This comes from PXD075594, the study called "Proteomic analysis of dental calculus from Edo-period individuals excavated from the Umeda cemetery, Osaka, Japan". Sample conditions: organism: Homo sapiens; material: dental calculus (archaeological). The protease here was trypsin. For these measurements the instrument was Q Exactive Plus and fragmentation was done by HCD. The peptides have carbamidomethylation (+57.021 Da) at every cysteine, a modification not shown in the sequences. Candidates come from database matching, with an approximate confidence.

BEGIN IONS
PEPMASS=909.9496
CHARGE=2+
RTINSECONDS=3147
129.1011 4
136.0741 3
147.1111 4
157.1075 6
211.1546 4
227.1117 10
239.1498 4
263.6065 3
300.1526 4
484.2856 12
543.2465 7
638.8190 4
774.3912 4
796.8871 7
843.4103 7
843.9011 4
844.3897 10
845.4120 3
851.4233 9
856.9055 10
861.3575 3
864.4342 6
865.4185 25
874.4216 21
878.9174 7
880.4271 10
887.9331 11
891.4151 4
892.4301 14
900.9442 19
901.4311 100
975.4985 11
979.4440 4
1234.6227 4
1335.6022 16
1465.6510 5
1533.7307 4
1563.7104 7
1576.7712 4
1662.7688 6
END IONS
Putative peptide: RVVEACEYLRSAGTHA [0.90]
Modified residues: only the fixed ones | Formula: C76H123N25O25S | Cleavages seen: 7 of 15 | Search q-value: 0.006 | Precursor neutral mass: 1817.885 Da | Order taken from the database: V3-E4, A5-E7, Y8-R10, S11-T14
Assignments:
m/z 136.07: imm. Y
m/z 227.11: y2
m/z 239.15: b2-17
m/z 300.15: int VEA
m/z 484.29: b4
m/z 543.25: y6
m/z 638.82: b10^2
m/z 796.89: b14^2
m/z 844.39: b7
m/z 856.91: b15-17^2
m/z 865.42: b15^2
m/z 900.94: precursor-18^2
m/z 901.43: precursor-17^2
m/z 975.50: y9
m/z 1335.60: y12
m/z 1563.71: y14
m/z 1662.77: y15